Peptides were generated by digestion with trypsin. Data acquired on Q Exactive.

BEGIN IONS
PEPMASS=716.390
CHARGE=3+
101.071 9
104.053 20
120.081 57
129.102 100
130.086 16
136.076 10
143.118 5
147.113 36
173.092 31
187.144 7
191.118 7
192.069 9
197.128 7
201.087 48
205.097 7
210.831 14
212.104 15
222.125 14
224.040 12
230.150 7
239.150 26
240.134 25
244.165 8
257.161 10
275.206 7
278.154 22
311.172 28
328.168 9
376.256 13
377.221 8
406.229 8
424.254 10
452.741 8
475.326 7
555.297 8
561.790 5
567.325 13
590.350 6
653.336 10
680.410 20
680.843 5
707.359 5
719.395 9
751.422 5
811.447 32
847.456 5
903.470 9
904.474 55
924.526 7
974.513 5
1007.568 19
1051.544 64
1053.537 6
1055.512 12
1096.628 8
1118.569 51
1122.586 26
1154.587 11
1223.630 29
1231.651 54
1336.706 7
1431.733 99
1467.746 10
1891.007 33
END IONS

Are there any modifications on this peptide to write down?
No, none.

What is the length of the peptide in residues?
It has 19 residues.

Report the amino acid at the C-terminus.
The residue is lysine (K).

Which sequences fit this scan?
KQPNVIMLTAFGQEDVTKK
Match confidence: 99%
Next best: none

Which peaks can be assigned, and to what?
129.102 -> y(1)-H2O | 1051.544 -> y(9) | 120.081 -> b(2)-H2O²⁺ | 904.474 -> y(8) | 147.113 -> y(1) | 1891.007 -> y(17) | 811.447 -> b(7) | 173.092 -> int TA | 1223.630 -> y(11) | 311.172 -> int PNV | 1122.586 -> y(10) | 239.150 -> b(2)-H2O | 240.134 -> b(2)-NH3 | 104.053 -> immonium M | 680.410 -> b(6) | 1007.568 -> b(9)-H2O | 130.086 -> y(1)-NH3 | 212.104 -> int PN | 567.325 -> b(5) | 376.256 -> y(3) | 1467.746 -> y(13) | 257.161 -> b(2) | 424.254 -> int PNVI | 101.071 -> immonium Q | 719.395 -> y(6) | 406.229 -> b(7)²⁺ | 1096.628 -> b(10) | 555.297 -> int PNVIM | 452.741 -> y(8)²⁺ | 205.097 -> int FG | 924.526 -> b(8) | 475.326 -> y(4) | 230.150 -> int TK | 275.206 -> y(2) | 1336.706 -> y(12) | 590.350 -> y(5) | 561.790 -> y(10)²⁺ | 847.456 -> y(7)

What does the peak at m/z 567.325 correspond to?
m/z 567.325 is labelled b(5), which refers to the first 5 residues (KQPNV), charge 1+.

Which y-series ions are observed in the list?
y1, y2, y3, y4, y5, y6, y7, y8, y9, y10, y11, y12, y13 and y17.

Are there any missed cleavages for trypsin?
2, namely after K1 and K18.

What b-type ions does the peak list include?
b2, b5, b6, b7, b8 and b10.